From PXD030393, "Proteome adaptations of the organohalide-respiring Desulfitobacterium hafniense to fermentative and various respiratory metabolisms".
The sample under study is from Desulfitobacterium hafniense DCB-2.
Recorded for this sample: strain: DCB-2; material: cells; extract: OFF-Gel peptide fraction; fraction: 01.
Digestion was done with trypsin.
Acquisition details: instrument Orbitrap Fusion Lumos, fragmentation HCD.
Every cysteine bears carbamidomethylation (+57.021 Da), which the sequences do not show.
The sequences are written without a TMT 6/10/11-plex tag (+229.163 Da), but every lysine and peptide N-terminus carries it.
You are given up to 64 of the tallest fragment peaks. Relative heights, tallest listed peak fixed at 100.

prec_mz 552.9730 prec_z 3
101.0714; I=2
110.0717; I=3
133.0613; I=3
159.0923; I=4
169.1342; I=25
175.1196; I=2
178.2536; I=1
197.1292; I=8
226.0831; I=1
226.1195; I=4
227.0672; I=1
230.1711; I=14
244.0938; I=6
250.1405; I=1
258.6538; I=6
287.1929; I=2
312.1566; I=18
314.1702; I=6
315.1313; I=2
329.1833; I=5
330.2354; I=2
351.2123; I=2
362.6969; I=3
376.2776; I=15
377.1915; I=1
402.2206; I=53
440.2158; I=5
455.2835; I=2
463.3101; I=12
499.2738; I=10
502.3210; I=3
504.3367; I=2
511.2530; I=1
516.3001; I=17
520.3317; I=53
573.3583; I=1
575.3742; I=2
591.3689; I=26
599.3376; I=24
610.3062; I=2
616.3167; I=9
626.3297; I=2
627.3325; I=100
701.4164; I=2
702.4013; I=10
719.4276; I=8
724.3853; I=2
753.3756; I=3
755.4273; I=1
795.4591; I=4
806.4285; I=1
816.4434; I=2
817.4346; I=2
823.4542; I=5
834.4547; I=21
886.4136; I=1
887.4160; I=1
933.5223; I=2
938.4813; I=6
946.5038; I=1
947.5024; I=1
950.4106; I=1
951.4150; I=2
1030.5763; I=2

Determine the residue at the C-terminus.
It is lysine (K).

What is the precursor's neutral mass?
It is 1655.897 Da, since (m/z − 1.00728) × 3 gives that value.

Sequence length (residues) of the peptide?
It contains 12 residues.

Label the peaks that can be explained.
376.28  y1 +K
463.31  y2 +S
520.33  y3 +G
591.37  y4 +A
719.43  y5 +Q
834.45  y6 +D
933.52  y7 +V
1030.58  y8 +P
287.19  b1 +G
402.22  b2 +D
499.27  b3 +P
627.33  b4 +Q
724.39  b5 +P
823.45  b6 +V
938.48  b7 +D
502.32  y3-H2O
573.36  y4-H2O
701.42  y5-H2O
702.40  y5-NH3
351.21  y5-H2O++
816.44  y6-H2O
817.43  y6-NH3
610.31  b4-NH3
806.43  b6-NH3
599.34  a4
795.46  a6
169.13  PV-CO internal
197.13  PV internal
226.12  PQ internal
244.09  DQ internal
312.16  PVD internal
315.13  DQA internal
440.22  QPVD internal
511.25  PVDQA internal
101.07  Imm-Q
230.17  tag ion

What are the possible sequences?
1. GDPQPVDQAGSK - 99%

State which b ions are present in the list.
b1, b2, b3, b4, b5, b6 and b7.

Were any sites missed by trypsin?
None were missed.

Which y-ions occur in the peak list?
y1, y2, y3, y4, y5, y6, y7 and y8.

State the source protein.
Prokaryotic membrane lipoprotein lipid attachment site profile (Dhaf_2543, B8FUF6), residues 31 to 42.